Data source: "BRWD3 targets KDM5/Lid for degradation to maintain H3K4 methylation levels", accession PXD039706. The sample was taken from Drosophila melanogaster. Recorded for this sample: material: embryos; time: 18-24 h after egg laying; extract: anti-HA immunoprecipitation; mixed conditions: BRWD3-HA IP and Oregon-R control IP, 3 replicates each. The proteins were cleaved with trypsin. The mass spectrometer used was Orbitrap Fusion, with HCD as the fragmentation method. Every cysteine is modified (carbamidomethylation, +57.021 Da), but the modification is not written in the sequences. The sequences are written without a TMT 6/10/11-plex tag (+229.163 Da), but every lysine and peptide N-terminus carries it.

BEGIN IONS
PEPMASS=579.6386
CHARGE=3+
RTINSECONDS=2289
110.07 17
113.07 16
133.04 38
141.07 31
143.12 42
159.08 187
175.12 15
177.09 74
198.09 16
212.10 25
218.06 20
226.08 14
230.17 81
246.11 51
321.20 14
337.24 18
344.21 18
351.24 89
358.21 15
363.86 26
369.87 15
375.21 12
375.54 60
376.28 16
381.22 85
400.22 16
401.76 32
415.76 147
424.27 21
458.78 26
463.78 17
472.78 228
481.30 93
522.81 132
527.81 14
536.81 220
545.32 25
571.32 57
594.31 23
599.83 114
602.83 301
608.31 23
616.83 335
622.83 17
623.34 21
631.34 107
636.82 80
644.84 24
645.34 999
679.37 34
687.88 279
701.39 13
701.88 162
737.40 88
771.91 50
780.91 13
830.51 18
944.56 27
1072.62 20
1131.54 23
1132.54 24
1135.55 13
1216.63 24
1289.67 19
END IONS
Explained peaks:
| m/z | ion |
|---|---|
| 177.09 | y2 |
| 344.21 | b1 |
| 351.24 | b2 2+ |
| 830.51 | b3 |
| 415.76 | b3 2+ |
| 944.56 | b4 |
| 472.78 | b4 2+ |
| 1072.62 | b5 |
| 536.81 | b5 2+ |
| 616.83 | b6 2+ |
| 1289.67 | b7 |
| 645.34 | b7 2+ |
| 701.88 | b8 2+ |
| 737.40 | b9 2+ |
| 780.91 | b10 2+ |
| 159.08 | y2-H2O |
| 246.11 | y3-H2O |
| 463.78 | b4-H2O 2+ |
| 527.81 | b5-H2O 2+ |
| 608.31 | b6-NH3 2+ |
| 636.82 | b7-NH3 2+ |
| 771.91 | b10-H2O 2+ |
| 218.06 | internal CG |
| 133.04 | Imm-C(cam) |
| 230.17 | tag ion |
Likeliest peptide: NKENQCGIASAS (prob. 99%)
Modifications: only the fixed ones
Molecular formula: C65[13C]8H123N19[15N]2O25S
Calculated monoisotopic mass: 1735.8929 Da
Mass error: +0.6 ppm
Share of listed intensity explained: 62%
Cleavages seen: 10 of 11
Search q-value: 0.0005
Precursor neutral mass: 1735.894 Da
Peptide ends: one end was not made by the enzyme